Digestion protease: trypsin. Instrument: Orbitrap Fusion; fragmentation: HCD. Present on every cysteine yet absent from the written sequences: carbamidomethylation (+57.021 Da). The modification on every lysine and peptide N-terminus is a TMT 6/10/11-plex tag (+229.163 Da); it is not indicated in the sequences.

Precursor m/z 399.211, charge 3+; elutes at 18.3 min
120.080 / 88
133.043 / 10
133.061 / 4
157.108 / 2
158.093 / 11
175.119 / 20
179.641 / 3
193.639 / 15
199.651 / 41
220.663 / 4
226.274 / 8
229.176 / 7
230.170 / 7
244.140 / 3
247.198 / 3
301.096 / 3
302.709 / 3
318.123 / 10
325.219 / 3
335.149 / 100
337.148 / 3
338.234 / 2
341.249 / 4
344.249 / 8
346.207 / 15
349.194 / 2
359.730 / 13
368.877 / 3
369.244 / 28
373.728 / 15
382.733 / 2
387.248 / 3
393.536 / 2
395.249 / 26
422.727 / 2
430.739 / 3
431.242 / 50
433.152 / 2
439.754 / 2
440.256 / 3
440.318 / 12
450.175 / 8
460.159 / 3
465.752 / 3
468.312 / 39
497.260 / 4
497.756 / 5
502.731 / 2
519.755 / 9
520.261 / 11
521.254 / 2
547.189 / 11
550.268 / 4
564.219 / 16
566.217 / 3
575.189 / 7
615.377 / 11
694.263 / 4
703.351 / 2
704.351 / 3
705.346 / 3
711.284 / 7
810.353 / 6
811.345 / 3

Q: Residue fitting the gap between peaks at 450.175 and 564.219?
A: Between the peaks lies a gap of 114.044, matching asparagine (N), for which the residue mass is 114.043.

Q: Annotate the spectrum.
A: 175.12 y(1), 335.15 y(2), 450.18 y(3), 564.22 y(4), 711.28 y(5), 810.35 y(6), 193.64 b(1)^2+, 373.73 b(4)^2+, 431.24 b(5)^2+, 157.11 y(1)-18, 158.09 y(1)-17, 318.12 y(2)-17, 433.15 y(3)-17, 547.19 y(4)-17, 694.26 y(5)-17, 468.31 b(2)-17, 615.38 b(3)-17, 422.73 b(5)-17^2+, 393.54 prec-17^3+, 120.08 immonium F, 133.04 immonium C(cam), 230.17 intact tag

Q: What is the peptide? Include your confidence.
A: RVFNDCR, near certain, 99%

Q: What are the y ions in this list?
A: y1, y2, y3, y4, y5 and y6.

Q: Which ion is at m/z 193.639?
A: The ion observed at m/z 193.639 is b(1)^2+. It represents the first residue (R), charge 2+.

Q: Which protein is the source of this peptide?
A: Guanine nucleotide-binding protein G(s) subunit alpha isoforms short (GNAS, P63092), residues 374 to 380; the same sequence is also encoded elsewhere (other genes: 1).